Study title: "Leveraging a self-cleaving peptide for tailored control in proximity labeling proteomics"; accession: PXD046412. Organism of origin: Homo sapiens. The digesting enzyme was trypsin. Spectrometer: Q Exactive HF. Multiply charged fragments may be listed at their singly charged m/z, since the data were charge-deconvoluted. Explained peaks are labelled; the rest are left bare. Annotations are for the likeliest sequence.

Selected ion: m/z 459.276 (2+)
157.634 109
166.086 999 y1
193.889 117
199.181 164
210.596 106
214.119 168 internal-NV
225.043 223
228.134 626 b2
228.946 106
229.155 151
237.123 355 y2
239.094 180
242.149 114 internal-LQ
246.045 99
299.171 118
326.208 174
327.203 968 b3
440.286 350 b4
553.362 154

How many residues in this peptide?
Number of residues: 8.

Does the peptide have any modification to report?
No, none.

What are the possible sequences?
INVLLQAF (99%)

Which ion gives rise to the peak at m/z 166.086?
m/z 166.086, ion y1, the last residue (F), charge 1+.